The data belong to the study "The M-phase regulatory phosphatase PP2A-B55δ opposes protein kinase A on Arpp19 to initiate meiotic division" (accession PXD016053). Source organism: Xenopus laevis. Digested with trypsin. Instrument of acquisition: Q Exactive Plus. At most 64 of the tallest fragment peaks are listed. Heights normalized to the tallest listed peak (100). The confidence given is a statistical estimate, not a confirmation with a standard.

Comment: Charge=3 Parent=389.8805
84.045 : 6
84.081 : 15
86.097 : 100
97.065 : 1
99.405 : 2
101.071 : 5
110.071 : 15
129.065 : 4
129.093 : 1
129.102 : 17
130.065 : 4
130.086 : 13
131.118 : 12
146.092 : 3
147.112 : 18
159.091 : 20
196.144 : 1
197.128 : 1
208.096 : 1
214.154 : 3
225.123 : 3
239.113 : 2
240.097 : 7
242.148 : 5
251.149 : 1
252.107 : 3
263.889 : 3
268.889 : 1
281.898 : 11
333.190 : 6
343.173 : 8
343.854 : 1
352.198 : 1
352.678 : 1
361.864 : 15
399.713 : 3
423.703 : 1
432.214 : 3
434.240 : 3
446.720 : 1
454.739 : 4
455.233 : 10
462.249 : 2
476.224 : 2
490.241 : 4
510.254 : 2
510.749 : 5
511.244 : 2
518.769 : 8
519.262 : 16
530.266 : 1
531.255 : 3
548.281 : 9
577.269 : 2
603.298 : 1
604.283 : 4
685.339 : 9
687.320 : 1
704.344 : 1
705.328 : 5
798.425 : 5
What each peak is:
84.05,immonium Q-NH3
84.08,immonium K-NH3
86.10,immonium L/I
101.07,immonium Q
110.07,immonium H
129.10,y1-H2O
130.09,y1-NH3
147.11,y1
159.09,immonium W
214.15,a2
225.12,b2-NH3
242.15,b2
251.15,int(LH)
252.11,int(HN)
333.19,y2
343.17,y5(2+)
352.20,b3-H2O
399.71,y6(2+)
434.24,y3
454.74,y7-H2O(2+)
455.23,y7-NH3(2+)
518.77,y8-H2O(2+)
519.26,y8-NH3(2+)
530.27,y4-H2O
531.26,y4-NH3
548.28,y4
685.34,y5
798.43,y6
Ranking:
1) LQQLHNTWK (0.99)
Molecular formula: C53H82N16O14; Theoretical neutral mass: 1166.6196 Da; Share of listed intensity explained: 75%; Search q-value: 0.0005; Precursor neutral mass: 1166.620 Da; Order not fixed by the main ion series: L1-Q2